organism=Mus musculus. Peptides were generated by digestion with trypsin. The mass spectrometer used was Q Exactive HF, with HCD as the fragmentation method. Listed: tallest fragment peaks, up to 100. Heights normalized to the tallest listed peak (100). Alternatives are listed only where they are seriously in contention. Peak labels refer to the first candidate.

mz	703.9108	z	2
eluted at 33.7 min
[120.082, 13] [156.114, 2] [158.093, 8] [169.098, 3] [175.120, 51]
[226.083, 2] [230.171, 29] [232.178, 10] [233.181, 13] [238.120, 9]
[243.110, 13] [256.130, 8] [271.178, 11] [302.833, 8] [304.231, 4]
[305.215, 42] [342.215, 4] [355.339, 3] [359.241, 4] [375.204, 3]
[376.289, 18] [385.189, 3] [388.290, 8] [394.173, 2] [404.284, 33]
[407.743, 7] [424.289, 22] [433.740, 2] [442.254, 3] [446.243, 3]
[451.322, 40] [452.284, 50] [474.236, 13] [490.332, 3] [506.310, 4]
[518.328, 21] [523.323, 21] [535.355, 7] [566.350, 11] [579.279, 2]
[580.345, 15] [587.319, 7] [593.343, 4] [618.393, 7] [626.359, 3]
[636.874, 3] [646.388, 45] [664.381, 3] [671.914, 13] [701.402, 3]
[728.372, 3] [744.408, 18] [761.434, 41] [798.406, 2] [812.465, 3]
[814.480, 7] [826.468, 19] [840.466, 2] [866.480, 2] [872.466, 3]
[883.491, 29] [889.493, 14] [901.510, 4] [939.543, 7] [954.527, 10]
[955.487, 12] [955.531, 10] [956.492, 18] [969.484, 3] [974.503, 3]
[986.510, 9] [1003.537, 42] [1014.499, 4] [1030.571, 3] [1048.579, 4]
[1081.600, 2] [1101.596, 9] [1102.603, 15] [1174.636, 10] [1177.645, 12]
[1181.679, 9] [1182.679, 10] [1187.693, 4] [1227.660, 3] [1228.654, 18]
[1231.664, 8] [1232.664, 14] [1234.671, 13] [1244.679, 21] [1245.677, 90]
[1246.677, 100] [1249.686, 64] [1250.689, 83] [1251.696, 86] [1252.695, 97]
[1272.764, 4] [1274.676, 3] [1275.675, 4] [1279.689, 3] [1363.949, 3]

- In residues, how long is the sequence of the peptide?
  10 amino acid residues.

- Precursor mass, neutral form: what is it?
  Computed: 1405.807 Da. Method: (m/z − 1.00728) × 2.

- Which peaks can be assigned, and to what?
  y1 (175.120), y3 (359.241), y4 (506.310), y5 (593.343), y6 (664.381), y7 (761.434), y8 (889.493), y9 (1003.537), b1 (404.284), b2 (518.328), b3 (646.388), b5 (814.480), b6 (901.510), b7 (1048.579), y1-NH3 (158.093), y2-NH3 (271.178), y3-NH3 (342.215), y7-NH3 (744.408), y8-NH3 (872.466), y9-NH3 (986.510), b6-H2O (883.491), b7-H2O (1030.571), a1 (376.289), a2 (490.332), a3 (618.393), int PAS-H2O (238.120), int PAS (256.130), int PASFA (474.236), int PASFAI (587.319), immonium F (120.082), intact tag (305.215)

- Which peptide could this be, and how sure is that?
  1. (+304.21)-VNQPASFAIR, 0.99

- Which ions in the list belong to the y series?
  y1, y3, y4, y5, y6, y7, y8 and y9.